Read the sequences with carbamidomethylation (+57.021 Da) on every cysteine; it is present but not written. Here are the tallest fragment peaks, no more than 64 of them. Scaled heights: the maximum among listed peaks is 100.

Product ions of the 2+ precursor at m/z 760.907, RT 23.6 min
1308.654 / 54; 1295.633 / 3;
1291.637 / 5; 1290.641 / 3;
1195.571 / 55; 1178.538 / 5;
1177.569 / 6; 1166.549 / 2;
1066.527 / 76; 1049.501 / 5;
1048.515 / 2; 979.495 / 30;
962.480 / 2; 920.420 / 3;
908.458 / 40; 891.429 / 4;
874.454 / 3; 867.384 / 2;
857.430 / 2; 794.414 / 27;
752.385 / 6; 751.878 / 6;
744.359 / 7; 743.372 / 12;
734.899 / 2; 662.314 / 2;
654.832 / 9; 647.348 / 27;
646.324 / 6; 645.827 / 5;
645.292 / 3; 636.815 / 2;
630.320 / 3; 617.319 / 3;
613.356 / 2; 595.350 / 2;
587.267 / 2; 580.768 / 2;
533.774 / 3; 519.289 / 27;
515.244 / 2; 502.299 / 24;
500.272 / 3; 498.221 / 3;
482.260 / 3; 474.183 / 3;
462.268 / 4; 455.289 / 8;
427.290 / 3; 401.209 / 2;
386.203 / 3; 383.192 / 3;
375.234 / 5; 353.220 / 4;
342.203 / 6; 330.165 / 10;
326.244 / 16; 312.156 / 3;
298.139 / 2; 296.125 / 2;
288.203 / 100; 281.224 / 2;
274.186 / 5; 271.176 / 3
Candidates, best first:
1. LVLESANFQGSTVR | 0.99
Formula: C66H109N19O22 | Calculated mass: 1519.7995 Da | Intensity explained: 67% | Bond coverage: 11 of 13 | From protein: Phenylalanine--tRNA ligase beta subunit (pheT, Q1D6D9) | Organism: Myxococcus xanthus | Precursor neutral mass: 1519.799 Da | Residues the ladder does not order: L1-V2, V13-R14
Peak assignments: y2 at 274.186 | LES-H2O internal at 312.156 | b3 at 326.244 | LES internal at 330.165 | VLE internal at 342.203 | y3 at 375.234 | a4 at 427.290 | b4 at 455.289 | y4 at 462.268 | y5 at 519.289 | b6-H2O at 595.350 | b6 at 613.356 | y6-NH3 at 630.320 | y12-H2O²⁺ at 645.827 | y12-NH3²⁺ at 646.324 | y6 at 647.348 | y12²⁺ at 654.832 | y7 at 794.414 | y8-NH3 at 891.429 | y8 at 908.458 | y9 at 979.495 | y10-H2O at 1048.515 | y10-NH3 at 1049.501 | y10 at 1066.527 | y11-H2O at 1177.569 | y11-NH3 at 1178.538 | y11 at 1195.571 | y12-H2O at 1290.641 | y12-NH3 at 1291.637 | y12 at 1308.654

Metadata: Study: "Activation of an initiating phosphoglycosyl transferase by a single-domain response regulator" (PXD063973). Organism(s): Myxococcus xanthus DK 1622. Sample conditions: strain: DK1622 background; material: cells. Protease: trypsin. Measured on Orbitrap Exploris 480 (HCD).